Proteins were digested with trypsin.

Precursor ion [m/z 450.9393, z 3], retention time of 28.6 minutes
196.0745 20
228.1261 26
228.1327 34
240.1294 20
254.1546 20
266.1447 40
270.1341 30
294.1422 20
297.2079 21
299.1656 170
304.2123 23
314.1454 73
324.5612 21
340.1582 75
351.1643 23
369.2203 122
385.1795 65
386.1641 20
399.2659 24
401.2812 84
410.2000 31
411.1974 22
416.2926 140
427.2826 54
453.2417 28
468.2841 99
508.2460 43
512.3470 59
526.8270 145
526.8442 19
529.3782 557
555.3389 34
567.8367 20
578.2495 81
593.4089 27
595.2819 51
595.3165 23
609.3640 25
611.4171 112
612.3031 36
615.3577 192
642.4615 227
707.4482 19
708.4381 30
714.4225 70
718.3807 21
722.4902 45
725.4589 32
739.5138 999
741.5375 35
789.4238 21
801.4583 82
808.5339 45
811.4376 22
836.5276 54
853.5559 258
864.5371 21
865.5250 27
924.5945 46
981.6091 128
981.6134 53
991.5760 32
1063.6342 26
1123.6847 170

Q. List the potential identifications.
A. NLAAGANPIILRK, 99%

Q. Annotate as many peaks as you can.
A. [(739.5138, "y6"), (529.3782, "y4"), (853.5559, "y7"), (642.4615, "y5"), (299.1656, "b3"), (1123.6847, "y11"), (526.8270, "y10++"), (416.2926, "y3"), (340.1582, "int. GANP"), (314.1454, "int. AGAN"), (512.3470, "y4-NH3"), (427.2826, "y7++"), (836.5276, "y7-NH3"), (981.6134, "y9"), (595.2819, "b7-NH3"), (924.5945, "y8"), (722.4902, "y6-NH3"), (612.3031, "b7"), (228.1327, "b2"), (410.2000, "b5-NH3"), (593.4089, "int. PIILR"), (399.2659, "y3-NH3")]